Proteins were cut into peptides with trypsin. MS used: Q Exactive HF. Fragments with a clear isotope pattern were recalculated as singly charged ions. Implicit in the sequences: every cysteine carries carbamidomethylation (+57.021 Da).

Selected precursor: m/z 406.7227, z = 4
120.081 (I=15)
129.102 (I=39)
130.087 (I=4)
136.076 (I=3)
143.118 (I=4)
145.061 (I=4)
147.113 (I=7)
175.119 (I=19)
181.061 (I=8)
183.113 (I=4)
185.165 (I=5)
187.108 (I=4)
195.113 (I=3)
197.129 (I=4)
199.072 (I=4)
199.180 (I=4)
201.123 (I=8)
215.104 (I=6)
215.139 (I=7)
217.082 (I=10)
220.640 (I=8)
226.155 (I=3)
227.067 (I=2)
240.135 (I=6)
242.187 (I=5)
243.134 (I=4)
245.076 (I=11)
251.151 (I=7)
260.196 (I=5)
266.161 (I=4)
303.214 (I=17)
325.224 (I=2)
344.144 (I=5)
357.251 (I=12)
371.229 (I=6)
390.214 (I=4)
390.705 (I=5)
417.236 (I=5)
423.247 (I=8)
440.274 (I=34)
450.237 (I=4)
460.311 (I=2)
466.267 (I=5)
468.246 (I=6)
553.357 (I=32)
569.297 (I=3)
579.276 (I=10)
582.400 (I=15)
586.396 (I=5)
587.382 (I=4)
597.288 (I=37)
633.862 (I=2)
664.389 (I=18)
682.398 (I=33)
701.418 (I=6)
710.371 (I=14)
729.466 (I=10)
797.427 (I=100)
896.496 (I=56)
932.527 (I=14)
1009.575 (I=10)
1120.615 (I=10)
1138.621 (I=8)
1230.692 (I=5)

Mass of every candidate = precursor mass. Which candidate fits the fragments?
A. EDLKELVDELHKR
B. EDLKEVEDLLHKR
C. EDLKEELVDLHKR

A; EDLKELVDELHKR. How many b and y ions match? 12 for A, 9 for B and 9 for C.

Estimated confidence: 99%
Annotated peaks: 175.119: y1, 187.108: internal VD-CO, 215.104: internal VD, 215.139: internal EL-CO, 217.082: a2, 220.640: y3^2+, 227.067: b2-H2O, 242.187: internal LK, 243.134: internal EL, 245.076: b2, 251.151: internal LH, 266.161: internal HK, 303.214: y2, 344.144: internal VDE, 371.229: internal LKE, 390.214: y6-H2O^2+, 390.705: y6-NH3^2+, 423.247: y3-NH3, 440.274: y3, 468.246: b4-H2O, 553.357: y4, 597.288: b5-H2O, 633.862: y10^2+, 664.389: y5-H2O, 682.398: y5, 710.371: b6-H2O, 797.427: y6, 896.496: y7, 1009.575: y8, 1120.615: y9-H2O, 1138.621: y9